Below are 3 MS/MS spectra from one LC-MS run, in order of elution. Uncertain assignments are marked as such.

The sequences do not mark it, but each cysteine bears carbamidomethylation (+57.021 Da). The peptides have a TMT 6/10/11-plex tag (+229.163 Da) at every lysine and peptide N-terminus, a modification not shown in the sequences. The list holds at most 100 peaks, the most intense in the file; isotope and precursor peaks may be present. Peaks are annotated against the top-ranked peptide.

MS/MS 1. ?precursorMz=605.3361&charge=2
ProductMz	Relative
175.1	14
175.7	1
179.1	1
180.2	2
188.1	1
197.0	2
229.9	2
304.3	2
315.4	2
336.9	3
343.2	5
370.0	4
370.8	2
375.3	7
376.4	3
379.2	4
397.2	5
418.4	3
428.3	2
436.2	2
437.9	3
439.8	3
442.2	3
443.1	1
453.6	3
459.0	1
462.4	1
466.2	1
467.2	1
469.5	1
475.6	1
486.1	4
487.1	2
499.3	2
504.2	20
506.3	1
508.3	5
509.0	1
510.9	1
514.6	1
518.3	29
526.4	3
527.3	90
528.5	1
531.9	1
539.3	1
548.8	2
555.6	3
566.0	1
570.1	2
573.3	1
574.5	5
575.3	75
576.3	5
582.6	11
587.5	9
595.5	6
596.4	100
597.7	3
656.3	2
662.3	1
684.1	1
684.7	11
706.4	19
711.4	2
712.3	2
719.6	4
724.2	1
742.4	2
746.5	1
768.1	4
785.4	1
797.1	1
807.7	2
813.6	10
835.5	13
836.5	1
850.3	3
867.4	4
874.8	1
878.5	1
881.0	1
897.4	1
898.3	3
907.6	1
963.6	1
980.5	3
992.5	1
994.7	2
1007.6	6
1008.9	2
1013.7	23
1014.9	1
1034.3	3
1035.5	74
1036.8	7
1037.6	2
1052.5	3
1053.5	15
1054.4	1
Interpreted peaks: 175.1 y1+; 304.3 y2+; 343.2 b1+; 375.3 y3+; 442.2 b2+; 443.1 b2+ M+1; 504.2 y4+; 527.3 a3+; 596.4 parent-H2O++; 706.4 b4+; 835.5 b5+; 836.5 b5+ M+1; 850.3 y7-NH3+; 867.4 y7+; 1007.6 a7+; 1035.5 b7+
Candidate sequences:
* LVIEEAER, carrying a sodium ion in place of a proton (+21.982 Da) at an undetermined site (0.90)

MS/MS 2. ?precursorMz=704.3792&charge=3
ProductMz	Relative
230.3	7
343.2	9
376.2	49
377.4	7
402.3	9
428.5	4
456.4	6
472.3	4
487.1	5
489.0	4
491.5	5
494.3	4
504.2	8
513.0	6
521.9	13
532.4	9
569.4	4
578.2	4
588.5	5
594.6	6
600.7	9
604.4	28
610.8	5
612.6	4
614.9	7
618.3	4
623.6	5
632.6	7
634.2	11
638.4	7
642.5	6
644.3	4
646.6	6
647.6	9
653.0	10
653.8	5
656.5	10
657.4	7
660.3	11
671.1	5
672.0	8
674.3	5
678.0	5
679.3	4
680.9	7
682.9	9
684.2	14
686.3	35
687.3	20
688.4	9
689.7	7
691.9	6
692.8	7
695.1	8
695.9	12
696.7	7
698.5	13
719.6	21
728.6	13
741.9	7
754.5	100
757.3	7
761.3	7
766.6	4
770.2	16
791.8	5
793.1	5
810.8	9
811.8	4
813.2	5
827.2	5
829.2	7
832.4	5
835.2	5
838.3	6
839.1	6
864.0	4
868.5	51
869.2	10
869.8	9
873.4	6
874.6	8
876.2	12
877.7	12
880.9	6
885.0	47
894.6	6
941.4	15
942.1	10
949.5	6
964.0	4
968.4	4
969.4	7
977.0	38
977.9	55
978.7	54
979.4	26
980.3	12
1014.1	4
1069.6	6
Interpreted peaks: none made
Candidate sequences: not identified

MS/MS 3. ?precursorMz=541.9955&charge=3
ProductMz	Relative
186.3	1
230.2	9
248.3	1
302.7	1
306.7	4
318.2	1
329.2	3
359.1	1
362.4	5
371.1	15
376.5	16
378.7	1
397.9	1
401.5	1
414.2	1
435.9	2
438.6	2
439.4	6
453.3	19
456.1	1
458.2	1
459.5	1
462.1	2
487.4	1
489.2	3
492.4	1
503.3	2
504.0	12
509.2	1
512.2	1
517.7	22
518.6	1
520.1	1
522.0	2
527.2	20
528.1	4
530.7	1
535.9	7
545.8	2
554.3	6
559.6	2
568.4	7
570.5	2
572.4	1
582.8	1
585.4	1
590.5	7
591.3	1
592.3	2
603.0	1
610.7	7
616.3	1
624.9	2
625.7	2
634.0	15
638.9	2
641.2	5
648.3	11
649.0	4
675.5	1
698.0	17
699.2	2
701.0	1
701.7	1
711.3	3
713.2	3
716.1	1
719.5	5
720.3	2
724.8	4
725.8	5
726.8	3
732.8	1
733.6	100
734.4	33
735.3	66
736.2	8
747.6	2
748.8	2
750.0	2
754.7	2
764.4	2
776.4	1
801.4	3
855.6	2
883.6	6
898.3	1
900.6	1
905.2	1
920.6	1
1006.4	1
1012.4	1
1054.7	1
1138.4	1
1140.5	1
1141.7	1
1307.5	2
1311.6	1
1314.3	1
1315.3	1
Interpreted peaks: 329.2 b1+; 376.5 y1+; 435.9 y5++; 453.3 b6++; 489.2 y2+; 517.7 b7++; 568.4 b8++; 590.5 y3+; 624.9 b9++; 648.3 y9++; 719.5 y4+; 720.3 y4+ M+1; 754.7 b5+
Candidate sequences:
* VLQAIEETLK with a sodium ion in place of a proton (+21.982 Da) (unlocalised) (0.40)

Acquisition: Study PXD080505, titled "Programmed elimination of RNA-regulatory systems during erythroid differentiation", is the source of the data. Species listed for the study: Homo sapiens and Mus musculus. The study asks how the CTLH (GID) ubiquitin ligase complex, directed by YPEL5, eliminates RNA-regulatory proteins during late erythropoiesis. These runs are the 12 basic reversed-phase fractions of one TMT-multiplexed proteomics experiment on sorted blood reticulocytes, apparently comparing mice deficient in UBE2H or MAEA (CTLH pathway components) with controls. Conditions of this sample: material: sorted blood reticulocytes; method: TMT multiplexed, SPS-MS3 with FAIMS; fraction: BPRP fraction 11. Digestion of the proteins employed trypsin. Precursor fragmentation: CID. The fragment scans are low resolution (about ±0.5 m/z).